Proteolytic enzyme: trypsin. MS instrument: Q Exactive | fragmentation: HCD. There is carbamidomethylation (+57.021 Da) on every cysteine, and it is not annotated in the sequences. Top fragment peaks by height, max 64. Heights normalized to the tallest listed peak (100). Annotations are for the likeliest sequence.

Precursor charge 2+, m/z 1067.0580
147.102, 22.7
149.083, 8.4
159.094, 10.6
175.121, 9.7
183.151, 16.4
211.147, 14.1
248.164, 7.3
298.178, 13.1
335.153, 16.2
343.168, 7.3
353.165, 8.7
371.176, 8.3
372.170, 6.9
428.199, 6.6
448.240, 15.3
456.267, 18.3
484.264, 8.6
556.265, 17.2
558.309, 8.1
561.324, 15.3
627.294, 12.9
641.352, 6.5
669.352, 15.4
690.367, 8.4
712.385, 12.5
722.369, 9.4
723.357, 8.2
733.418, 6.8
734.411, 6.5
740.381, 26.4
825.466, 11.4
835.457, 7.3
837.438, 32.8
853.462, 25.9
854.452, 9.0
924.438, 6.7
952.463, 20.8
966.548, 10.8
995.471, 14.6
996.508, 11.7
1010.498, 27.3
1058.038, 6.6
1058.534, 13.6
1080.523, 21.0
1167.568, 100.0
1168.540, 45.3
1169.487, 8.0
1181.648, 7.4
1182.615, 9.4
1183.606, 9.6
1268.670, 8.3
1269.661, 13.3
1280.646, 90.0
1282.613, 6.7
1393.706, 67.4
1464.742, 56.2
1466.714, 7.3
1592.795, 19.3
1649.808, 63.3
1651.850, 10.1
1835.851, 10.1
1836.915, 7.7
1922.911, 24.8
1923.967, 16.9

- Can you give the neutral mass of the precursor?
  Take the m/z, subtract 1.00728, multiply what remains by 2, and you get 2132.101 Da.

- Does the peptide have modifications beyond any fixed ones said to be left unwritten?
  None to report.

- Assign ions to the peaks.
  * 1167.57 = y9
* 1280.65 = y10
* 1393.71 = y11
* 1649.81 = y14
* 1464.74 = y12
* 837.44 = y6
* 1010.50 = y17^2+
* 740.38 = b7
* 853.46 = b8
* 1922.91 = y16
* 1080.52 = y8
* 952.46 = y7
* 1592.80 = y13
* 456.27 = a4
* 183.15 = a2
* 335.15 = y2
* 669.35 = b6
* 448.24 = y3
* 561.32 = y4
* 211.15 = b2
* 1058.53 = prec-NH3^2+
* 298.18 = b3
* 627.29 = internal PSWGQA
* 712.39 = a7
* 825.47 = a8
* 966.55 = b9
* 159.09 = imm(W)
* 175.12 = y1
* 722.37 = b7-H2O
* 353.17 = internal PSW-H2O
* 484.26 = b4
* 690.37 = y5
* 371.18 = internal PSW
* 723.36 = b7-NH3
* 1181.65 = b11
* 835.46 = b8-H2O
* 372.17 = internal WGQ
* 1058.04 = prec-H2O^2+
* 428.20 = internal PSWG

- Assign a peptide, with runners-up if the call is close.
  LPSWGQALLSQDFELLCR (near certain, 99%)

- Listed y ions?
  y1, y2, y3, y4, y5, y6, y7, y8, y9, y10, y11, y12, y13, y14, y16 and y17.

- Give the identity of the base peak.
  The ion at m/z 1167.568 is y9, corresponding to the last 9 residues (SQDFELLCR), charge 1+.

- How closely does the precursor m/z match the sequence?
  The deviation from the calculated m/z of 1067.0435 is +13.6 ppm.